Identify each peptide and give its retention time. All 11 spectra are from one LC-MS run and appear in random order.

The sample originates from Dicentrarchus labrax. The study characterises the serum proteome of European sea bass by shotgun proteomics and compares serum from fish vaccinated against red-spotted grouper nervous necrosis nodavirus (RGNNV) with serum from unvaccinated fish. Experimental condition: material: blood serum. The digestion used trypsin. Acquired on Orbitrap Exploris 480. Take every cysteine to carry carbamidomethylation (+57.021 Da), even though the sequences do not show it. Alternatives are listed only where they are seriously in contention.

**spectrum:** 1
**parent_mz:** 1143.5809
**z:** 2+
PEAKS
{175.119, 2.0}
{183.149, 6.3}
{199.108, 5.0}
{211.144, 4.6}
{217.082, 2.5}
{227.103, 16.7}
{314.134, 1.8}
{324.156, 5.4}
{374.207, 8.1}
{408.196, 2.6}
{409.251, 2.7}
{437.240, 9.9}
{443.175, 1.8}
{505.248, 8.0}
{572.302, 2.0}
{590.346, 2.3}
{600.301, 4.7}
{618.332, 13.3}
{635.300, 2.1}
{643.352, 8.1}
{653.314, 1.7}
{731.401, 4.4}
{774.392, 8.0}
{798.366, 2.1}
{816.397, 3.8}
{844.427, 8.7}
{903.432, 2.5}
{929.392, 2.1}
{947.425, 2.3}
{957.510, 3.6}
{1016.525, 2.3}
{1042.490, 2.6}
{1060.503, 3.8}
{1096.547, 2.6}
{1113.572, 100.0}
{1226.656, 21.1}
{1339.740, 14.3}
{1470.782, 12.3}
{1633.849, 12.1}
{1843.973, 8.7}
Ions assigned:
y1: 175.119
y6: 643.352
y7: 774.392
y8: 903.432
y9: 1016.525
y10: 1113.572
y11: 1226.656
y12: 1339.740
y13: 1470.782
y14: 1633.849
y16: 1843.973
b2: 217.082
b3: 314.134
b4: 443.175
b6: 653.314
b8: 947.425
b9: 1060.503
y10-NH3: 1096.547
b6-H2O: 635.300
b7-H2O: 798.366
b9-H2O: 1042.490
internal-PI-CO: 183.149
internal-EP-CO: 199.108
internal-PI: 211.144
internal-EP: 227.103
internal-PEP: 324.156
internal-PIY: 374.207
internal-IYM: 408.196
internal-PEPI: 437.240
internal-PIYM: 505.248
internal-PEPIY: 600.301
internal-PIYML: 618.332
Putative IDs:
1. SEPEPIYMLIPLEMPSANVR | firm, 99%
Recorded at 99.2 min

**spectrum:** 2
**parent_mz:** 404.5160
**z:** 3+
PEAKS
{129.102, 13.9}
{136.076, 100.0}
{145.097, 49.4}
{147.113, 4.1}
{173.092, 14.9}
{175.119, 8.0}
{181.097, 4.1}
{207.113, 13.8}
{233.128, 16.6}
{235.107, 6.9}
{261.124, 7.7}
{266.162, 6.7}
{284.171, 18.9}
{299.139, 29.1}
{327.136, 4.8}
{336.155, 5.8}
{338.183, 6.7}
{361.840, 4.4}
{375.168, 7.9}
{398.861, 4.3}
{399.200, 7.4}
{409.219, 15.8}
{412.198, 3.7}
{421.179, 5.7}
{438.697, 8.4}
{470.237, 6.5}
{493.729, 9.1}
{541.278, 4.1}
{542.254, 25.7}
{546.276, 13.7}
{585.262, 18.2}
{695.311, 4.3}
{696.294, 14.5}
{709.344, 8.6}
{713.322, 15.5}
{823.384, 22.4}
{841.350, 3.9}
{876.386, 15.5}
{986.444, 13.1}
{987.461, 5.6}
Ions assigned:
y1: 147.113
y2: 284.171
y3: 399.200
y4: 470.237
y5: 585.262
y6: 713.322
y7: 876.386
y7^2: 438.697
b2: 173.092
b3: 336.155
y1-H2O: 129.102
y2-H2O: 266.162
y6-H2O: 695.311
y6-NH3: 696.294
a2: 145.097
internal-AY-CO: 207.113
internal-AY: 235.107
internal-YY-CO: 299.139
internal-YY: 327.136
Imm-Y: 136.076
Putative IDs:
1. TAYYQDADHK | firm, 99%
Another precursor seems to contribute: KPYNYHAYR/3 at m/z 404.54, with y1 175.119, y2 338.183, y3 409.219, y4 546.276, y5 709.344, y6 823.384, y7 986.444
Recorded at 17.1 min

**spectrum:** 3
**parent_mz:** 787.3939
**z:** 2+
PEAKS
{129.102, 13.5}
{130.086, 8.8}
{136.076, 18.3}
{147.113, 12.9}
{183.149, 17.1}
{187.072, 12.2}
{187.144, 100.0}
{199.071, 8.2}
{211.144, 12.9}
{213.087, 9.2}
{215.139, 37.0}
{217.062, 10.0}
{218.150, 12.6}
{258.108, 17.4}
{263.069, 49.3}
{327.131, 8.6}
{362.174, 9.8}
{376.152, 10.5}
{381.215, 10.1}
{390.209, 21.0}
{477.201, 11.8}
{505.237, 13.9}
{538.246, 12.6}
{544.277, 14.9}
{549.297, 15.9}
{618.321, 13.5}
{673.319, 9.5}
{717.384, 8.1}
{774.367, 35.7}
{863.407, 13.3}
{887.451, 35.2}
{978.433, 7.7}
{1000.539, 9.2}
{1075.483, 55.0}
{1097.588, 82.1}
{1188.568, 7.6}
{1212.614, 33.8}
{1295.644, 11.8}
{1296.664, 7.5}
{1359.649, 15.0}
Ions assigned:
y1: 147.113
y2: 218.150
y3: 381.215
y4: 544.277
y5: 673.319
y6: 774.367
y7: 887.451
y8: 1000.539
y9: 1097.588
y9^2: 549.297
y10: 1212.614
y11: 1359.649
b2: 215.139
b3: 362.174
b4: 477.201
y1-H2O: 129.102
y1-NH3: 130.086
y11-CH4SO: 1295.644
a2: 187.144
internal-PI-CO: 183.149
internal-PI: 211.144
internal-DP: 213.087
internal-M(ox)D: 263.069
internal-LM(ox)D: 376.152
internal-PIITEY: 717.384
Imm-Y: 136.076
Putative IDs:
1. TLM(ox)DPIITEYYAK | firm, 99%
Recorded at 77.0 min

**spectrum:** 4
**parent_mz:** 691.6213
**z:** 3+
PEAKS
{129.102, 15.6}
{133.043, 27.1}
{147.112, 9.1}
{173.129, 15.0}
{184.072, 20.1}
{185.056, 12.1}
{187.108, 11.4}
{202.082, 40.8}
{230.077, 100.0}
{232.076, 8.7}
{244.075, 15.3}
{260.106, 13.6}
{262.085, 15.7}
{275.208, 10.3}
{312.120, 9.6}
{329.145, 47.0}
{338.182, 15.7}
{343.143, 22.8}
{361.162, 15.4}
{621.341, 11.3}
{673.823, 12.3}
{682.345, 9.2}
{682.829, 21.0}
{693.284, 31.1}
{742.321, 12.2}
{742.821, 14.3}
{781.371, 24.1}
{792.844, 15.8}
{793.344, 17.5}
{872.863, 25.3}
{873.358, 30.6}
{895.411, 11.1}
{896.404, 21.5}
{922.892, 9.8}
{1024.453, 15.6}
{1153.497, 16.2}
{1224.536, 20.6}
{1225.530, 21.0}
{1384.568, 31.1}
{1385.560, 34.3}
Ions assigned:
y1: 147.112
y2: 275.208
y5: 621.341
y6: 781.371
y7: 895.411
y8: 1024.453
y9: 1153.497
y10: 1224.536
y11: 1384.568
y12^2: 742.321
y13^2: 792.844
y14^2: 872.863
b2: 230.077
b3: 329.145
y1-H2O: 129.102
b3-NH3: 312.120
a2: 202.082
internal-CA: 232.076
internal-CT-H2O: 244.075
internal-VC: 260.106
internal-CT: 262.085
Imm-C(cam): 133.043
y12^2+i: 742.821
y13^2+i: 793.344
y14^2+i: 873.358
y10+i: 1225.530
y11+i: 1385.560
Putative IDs:
1. NDVCTVCAEENCSMQKK | firm, 99%
Recorded at 25.0 min

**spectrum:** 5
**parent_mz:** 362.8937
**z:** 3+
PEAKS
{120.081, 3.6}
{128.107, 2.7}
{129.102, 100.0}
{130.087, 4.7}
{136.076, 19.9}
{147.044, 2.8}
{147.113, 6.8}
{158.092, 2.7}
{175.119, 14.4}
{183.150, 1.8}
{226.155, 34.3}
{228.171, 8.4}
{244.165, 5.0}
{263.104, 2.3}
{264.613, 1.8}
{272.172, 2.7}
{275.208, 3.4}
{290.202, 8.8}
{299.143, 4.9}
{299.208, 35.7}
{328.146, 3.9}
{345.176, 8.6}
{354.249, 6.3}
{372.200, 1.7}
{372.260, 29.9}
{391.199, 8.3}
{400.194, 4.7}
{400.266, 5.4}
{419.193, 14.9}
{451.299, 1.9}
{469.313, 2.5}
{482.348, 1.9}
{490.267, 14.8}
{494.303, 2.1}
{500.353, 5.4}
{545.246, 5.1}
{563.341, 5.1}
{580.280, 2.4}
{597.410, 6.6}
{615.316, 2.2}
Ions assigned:
y1: 147.113
y2: 275.208
y3: 372.260
y4: 500.353
y5: 597.410
y5^2: 299.208
y8^2: 494.303
b2: 228.171
b4: 490.267
y1-H2O: 129.102
y1-NH3: 130.087
y3-H2O: 354.249
y4-H2O: 482.348
internal-KFD: 391.199
internal-PKPK: 451.299
Imm-F: 120.081
Putative IDs:
1. VKFDPKPKK | firm, 99%
Recorded at 14.3 min

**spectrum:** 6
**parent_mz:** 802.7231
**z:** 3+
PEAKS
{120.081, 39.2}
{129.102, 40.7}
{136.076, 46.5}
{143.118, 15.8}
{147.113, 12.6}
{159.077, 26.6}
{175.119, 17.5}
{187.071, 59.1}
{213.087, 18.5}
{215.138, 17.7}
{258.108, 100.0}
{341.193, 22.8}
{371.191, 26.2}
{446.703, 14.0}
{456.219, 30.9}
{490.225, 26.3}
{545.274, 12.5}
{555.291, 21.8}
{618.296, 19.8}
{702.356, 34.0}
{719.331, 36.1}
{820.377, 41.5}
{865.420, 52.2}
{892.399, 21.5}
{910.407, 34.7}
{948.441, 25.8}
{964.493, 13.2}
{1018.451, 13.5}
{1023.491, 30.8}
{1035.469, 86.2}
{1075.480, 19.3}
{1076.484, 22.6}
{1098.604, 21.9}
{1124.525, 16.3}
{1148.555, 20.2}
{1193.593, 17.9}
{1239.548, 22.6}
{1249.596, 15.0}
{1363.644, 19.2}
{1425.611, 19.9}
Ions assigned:
y1: 175.119
y4: 490.225
y6: 719.331
y7: 820.377
y8: 948.441
y9: 1035.469
y10: 1148.555
y11: 1249.596
y12: 1363.644
b2: 187.071
b3: 258.108
b4: 371.191
y9-NH3: 1018.451
a2: 159.077
internal-TL: 215.138
Putative IDs:
1. DAAIATMQQLNTLSQTTQGEER | firm, 99%
Recorded at 77.3 min

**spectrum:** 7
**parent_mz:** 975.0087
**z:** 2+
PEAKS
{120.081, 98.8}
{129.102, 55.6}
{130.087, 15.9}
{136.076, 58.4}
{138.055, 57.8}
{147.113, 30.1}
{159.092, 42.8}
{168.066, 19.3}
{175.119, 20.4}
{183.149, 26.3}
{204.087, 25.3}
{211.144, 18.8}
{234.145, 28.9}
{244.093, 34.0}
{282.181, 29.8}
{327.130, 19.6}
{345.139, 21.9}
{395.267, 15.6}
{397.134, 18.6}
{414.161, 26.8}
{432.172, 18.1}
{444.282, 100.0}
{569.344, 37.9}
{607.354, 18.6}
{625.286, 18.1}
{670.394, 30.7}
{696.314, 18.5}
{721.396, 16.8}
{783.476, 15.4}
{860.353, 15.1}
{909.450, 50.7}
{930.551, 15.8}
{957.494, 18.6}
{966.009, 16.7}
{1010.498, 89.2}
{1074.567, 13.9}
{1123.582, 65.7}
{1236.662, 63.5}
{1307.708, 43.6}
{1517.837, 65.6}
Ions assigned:
y1: 147.113
y2: 234.145
y4: 444.282
y8: 909.450
y9: 1010.498
y10: 1123.582
y11: 1236.662
y12: 1307.708
y14: 1517.837
b2: 244.093
b3: 345.139
b4: 432.172
y1-H2O: 129.102
y1-NH3: 130.087
b3-H2O: 327.130
b4-H2O: 414.161
b6-NH3: 625.286
b7-NH3: 696.314
parent-H2O^2: 966.009
internal-PL-CO: 183.149
internal-PL: 211.144
internal-PLA: 282.181
internal-PLAL: 395.267
Imm-Y: 136.076
Putative IDs:
1. QDTSPLALITGMNYPLSK | firm, 99%
Recorded at 97.8 min

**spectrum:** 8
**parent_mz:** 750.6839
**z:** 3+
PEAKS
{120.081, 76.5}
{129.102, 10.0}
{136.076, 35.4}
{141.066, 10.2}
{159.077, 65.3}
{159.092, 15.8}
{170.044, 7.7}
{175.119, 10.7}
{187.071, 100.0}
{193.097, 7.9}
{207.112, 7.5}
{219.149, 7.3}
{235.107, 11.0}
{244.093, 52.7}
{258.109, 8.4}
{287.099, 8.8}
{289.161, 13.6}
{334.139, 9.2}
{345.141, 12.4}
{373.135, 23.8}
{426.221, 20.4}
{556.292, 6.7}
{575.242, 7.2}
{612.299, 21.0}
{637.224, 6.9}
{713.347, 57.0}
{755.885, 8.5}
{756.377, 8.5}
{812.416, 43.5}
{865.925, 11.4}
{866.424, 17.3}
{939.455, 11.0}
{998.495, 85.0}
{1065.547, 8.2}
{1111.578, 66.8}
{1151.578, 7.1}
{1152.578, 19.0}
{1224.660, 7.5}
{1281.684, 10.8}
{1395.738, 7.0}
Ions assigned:
y1: 175.119
y2: 289.161
y3: 426.221
y4: 612.299
y5: 713.347
y6: 812.416
y7: 998.495
y8: 1111.578
y8^2: 556.292
y9: 1224.660
y10: 1281.684
y11: 1395.738
y12^2: 755.885
y14^2: 865.925
y15^2: 939.455
b2: 187.071
b3: 244.093
b4: 373.135
a2: 159.077
a4: 345.141
internal-AGE: 258.109
internal-DNG: 287.099
internal-GEF: 334.139
Imm-F: 120.081
Imm-Y: 136.076
Imm-W: 159.092
y14^2+i: 866.424
Putative IDs:
1. DAGEFGYDNGIIWVTWHNR | firm, 99%
Recorded at 90.7 min

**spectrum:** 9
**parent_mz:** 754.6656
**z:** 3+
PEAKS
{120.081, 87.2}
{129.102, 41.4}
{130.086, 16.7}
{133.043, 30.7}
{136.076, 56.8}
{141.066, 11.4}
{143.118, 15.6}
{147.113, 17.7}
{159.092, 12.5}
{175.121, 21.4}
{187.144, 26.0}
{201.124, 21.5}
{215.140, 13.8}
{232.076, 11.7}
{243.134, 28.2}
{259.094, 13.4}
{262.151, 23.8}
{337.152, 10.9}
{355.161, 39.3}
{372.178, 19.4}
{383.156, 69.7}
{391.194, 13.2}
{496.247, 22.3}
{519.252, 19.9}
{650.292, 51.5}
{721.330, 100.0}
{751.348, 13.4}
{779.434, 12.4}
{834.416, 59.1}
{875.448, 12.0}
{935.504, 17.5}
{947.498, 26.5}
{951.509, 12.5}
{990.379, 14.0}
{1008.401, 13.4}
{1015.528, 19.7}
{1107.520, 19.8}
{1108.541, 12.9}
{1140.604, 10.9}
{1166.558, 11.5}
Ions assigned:
y1: 175.121
y2: 262.151
y3: 391.194
y4: 519.252
y5: 650.292
y6: 721.330
y7: 834.416
y8: 947.498
y9: 1107.520
b11: 1008.401
b11-H2O: 990.379
Imm-F: 120.081
Imm-C(cam): 133.043
Putative IDs:
1. AGTDSDASMTAFCLIAMQESR | firm, 99%
Recorded at 91.2 min

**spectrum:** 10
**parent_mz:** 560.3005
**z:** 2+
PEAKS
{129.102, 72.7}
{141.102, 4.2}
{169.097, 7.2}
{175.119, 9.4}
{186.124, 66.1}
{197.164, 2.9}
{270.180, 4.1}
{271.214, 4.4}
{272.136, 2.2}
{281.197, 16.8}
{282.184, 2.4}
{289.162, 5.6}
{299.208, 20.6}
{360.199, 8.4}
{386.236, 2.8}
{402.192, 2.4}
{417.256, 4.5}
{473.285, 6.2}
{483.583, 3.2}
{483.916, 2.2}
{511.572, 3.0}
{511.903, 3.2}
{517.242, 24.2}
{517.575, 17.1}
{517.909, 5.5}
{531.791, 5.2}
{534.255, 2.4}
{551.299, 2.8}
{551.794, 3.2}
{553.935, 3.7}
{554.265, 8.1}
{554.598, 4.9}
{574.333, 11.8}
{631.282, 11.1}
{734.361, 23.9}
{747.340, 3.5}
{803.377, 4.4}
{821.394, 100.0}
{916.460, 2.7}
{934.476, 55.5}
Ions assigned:
y1: 175.119
y2: 289.162
y3: 360.199
y4: 473.285
y5: 574.333
y6: 734.361
y7: 821.394
y8: 934.476
y9^2: 531.791
b2: 186.124
b3: 299.208
b4: 386.236
y2-NH3: 272.136
y7-H2O: 803.377
y7-H2O^2: 402.192
y8-H2O: 916.460
b2-NH3: 169.097
b3-H2O: 281.197
b3-NH3: 282.184
a3: 271.214
parent-H2O^2: 551.299
Putative IDs:
1. GKISCTIANR | firm, 99%
Recorded at 18.6 min

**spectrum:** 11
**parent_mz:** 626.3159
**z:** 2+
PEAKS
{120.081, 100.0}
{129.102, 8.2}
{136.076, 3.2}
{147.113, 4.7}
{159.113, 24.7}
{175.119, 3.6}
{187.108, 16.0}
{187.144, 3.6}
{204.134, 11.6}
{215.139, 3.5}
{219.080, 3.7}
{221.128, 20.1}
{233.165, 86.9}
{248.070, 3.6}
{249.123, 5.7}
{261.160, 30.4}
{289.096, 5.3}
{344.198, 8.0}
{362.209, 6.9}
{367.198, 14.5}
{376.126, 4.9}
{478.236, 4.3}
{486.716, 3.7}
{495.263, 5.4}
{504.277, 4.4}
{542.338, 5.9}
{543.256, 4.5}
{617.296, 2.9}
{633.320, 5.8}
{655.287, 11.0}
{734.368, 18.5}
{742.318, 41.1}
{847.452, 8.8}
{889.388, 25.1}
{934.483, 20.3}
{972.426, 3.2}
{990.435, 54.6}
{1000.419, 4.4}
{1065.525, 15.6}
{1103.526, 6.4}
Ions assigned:
y1: 175.119
y4: 504.277
y5: 633.320
y6: 734.368
y7: 847.452
y8: 934.483
y9: 1065.525
b2: 187.108
a2: 159.113
Putative IDs:
1. SVMSLTESELR | firm, 99%
Another precursor seems to contribute: FLTFSCQYGK/2 at m/z 625.80, with y1 147.113, y2 204.134, b2 261.160, b3 362.209, y3 367.198, y5 655.287, y6 742.318, y7 889.388, y8 990.435, y9 1103.526
Recorded at 56.8 min